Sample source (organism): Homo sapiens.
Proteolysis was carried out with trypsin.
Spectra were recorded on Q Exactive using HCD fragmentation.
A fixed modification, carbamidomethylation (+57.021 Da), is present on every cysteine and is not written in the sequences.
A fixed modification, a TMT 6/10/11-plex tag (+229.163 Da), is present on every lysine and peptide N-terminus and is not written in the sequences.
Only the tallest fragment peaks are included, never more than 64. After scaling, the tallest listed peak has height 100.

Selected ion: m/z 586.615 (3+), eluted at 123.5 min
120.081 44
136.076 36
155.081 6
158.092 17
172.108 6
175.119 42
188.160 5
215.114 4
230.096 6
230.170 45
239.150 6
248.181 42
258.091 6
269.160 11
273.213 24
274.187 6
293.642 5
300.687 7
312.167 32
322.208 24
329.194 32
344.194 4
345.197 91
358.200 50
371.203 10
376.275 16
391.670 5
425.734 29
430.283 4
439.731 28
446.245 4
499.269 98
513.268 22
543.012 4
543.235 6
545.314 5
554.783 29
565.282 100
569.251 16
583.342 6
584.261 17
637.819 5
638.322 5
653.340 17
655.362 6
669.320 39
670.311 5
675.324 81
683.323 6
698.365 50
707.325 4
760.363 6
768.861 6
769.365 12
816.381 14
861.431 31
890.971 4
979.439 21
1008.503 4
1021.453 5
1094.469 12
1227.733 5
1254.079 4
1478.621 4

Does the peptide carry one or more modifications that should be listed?
Modified: yes (oxidation on M7).

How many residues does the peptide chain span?
The peptide is 12 residues long.

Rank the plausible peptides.
DVRDYFM[+15.9949]PCPGR - 0.99

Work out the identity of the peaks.
175.119: y1, 329.194: y3, 293.642: y5²⁺, 707.325: y11²⁺, 345.197: b1, 300.687: b3²⁺, 358.200: b4²⁺, 439.731: b5²⁺, 513.268: b6²⁺, 158.092: y1-NH3, 215.114: y2-NH3, 312.167: y3-NH3, 569.251: y5-NH3, 816.381: y7-CH4SO, 1094.469: y9-CH4SO, 675.324: y11-CH4SO²⁺, 583.342: b3-NH3, 698.365: b4-NH3, 861.431: b5-NH3, 1008.503: b6-NH3, 565.282: precursor-CH4SO³⁺, 155.081: internal-PG, 230.096: internal-PC-CO, 258.091: internal-PC, 371.203: internal-VRD, 120.081: F immonium, 136.076: Y immonium, 230.170: tag ion

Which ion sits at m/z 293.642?
m/z 293.642 is identified as y5²⁺, representing the last 5 residues (PCPGR), charge 2+.

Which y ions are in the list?
y1, y3, y5 and y11.

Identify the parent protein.
Hemopexin (HPX, P02790), residues 223 to 234.